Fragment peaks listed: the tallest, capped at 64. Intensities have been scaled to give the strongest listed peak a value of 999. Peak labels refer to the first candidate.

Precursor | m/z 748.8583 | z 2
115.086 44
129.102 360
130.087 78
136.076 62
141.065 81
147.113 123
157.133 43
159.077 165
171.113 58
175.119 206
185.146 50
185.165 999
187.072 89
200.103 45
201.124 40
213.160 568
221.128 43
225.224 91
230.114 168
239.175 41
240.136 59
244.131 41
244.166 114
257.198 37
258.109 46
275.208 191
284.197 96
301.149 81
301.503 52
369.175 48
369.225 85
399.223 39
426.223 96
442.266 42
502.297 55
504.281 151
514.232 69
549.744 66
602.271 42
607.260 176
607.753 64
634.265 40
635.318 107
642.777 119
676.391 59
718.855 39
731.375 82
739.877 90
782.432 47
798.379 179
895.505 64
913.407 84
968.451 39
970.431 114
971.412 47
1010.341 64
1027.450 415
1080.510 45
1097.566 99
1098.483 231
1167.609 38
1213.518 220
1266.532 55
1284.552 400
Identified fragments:
129.102: y1-H2O
130.087: y1-NH3
136.076: immonium Y
147.113: y1
159.077: internal AN[+0.9840]-CO
171.113: internal VA
185.165: a2
187.072: internal AN[+0.9840]
213.160: b2
244.131: internal DK
257.198: y2-H2O
258.109: internal AN[+0.9840]A
275.208: y2
284.197: b3
301.149: internal GDK
399.223: b4
504.281: y5
514.232: y10++
549.744: y11++
607.260: y12++
634.265: y13-NH3++
635.318: y6
642.777: y13++
798.379: y7
913.407: y8
970.431: y9
1027.450: y10
1098.483: y11
1213.518: y12
1266.532: y13-H2O
1284.552: y13
Peptide candidates:
#1 IVAN[+0.9840]AGGDYMGGDKK (99%)
PTMs: deamidation on N4 | Precursor error: +2.9 ppm | Intensity explained: 71% | Backbone bonds with an ion: 11 of 14

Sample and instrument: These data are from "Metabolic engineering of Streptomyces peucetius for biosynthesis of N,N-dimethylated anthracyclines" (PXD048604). The sample was taken from Streptomyces peucetius subsp. caesius. Protease for the digest: trypsin. Spectra were recorded on Q Exactive HF using HCD fragmentation.